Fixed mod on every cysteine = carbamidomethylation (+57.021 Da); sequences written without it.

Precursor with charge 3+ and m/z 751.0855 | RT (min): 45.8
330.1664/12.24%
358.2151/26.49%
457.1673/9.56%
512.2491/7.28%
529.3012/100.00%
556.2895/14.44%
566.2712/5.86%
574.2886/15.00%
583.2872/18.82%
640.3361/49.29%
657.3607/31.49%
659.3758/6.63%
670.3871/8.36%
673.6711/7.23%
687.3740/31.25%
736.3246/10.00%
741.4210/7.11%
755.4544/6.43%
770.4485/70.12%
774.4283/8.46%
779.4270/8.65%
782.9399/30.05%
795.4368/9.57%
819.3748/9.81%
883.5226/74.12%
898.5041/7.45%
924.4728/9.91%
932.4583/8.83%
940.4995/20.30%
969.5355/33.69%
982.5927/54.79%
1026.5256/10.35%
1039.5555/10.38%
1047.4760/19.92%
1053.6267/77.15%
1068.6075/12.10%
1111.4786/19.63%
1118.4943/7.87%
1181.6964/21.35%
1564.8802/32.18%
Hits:
- SELPFLPANTQAVILQPLGDK - confident
Modifications: none
Monoisotopic mass: 2250.2260 Da
Share of listed intensity explained: 72%
Backbone bonds with an ion: 10 of 20
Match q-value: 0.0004
Stretches of unproven order: S1-L3, P4-F5, P7-T10, P17-K21
Peak identities: {"330.1664": "b3", "358.2151": "internal LPF", "512.2491": "internal PANTQ", "529.3012": "y5", "574.2886": "b5", "583.2872": "internal PANTQA", "640.3361": "y6-NH3", "657.3607": "y6", "659.3758": "a6", "687.3740": "b6", "770.4485": "y7", "774.4283": "y15-NH3++", "782.9399": "y15++", "883.5226": "y8", "982.5927": "y9", "1053.6267": "y10", "1181.6964": "y11", "1564.8802": "y15"}

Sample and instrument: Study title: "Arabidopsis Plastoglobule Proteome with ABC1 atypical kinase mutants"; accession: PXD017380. Source organism: Arabidopsis thaliana. Conditions of this sample: strain: Col-0; time: 2.5 weeks growth; medium: soil, 16 hour photoperiod. Enzyme: trypsin. The spectra were recorded on Q Exactive.